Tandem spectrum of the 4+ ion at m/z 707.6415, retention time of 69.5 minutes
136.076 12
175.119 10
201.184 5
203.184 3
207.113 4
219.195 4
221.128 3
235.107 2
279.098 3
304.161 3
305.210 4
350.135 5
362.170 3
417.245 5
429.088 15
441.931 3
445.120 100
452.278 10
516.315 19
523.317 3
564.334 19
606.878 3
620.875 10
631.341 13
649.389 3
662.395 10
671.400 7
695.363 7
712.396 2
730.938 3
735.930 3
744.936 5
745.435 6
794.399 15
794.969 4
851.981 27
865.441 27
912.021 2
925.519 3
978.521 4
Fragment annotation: 175.12 = y1 +R | 304.16 = y2 +E | 417.25 = y3 +L | 516.32 = y4 +V | 631.34 = y5 +D | 794.40 = y6 +Y | 865.44 = y7 +A | 978.52 = y8 +I | 452.28 = b1 +(+304.21)-F | 523.32 = b2 +A | 695.36 = b4 +GD | 564.33 = b5 2+ +K(+304.21) | 620.88 = b6 2+ +I | 671.40 = b7 2+ +T | 744.94 = b8 2+ +F | 851.98 = b10 2+ +VD | 925.52 = b11 2+ +F | 662.40 = b7-H2O 2+ | 735.93 = b8-H2O 2+ | 207.11 = int(AY-CO) | 235.11 = int(AY) | 279.10 = int(YD) | 350.14 = int(AYD) | 362.17 = int(FVD) | 136.08 = immonium Y | 305.21 = tag ion | 745.44 = b8 2+ M+1
Plausible peptides:
1. (+304.21)-FAGDK(+304.21)ITFVDFIAYDVLER, 99%
Chemical formula: C119[13C]14H203N29[15N]2O36
Precursor mass error: -1.7 ppm
Cleavages seen: 16 of 18
Observed mass: 2826.537 Da
Termini: one end was not made by the enzyme

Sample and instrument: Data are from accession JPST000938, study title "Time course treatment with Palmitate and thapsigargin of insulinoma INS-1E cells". The sample material stems from Rattus rattus. The peptides come from proteins digested with trypsin. Spectra from LTQ Orbitrap Velos, fragmentation method HCD.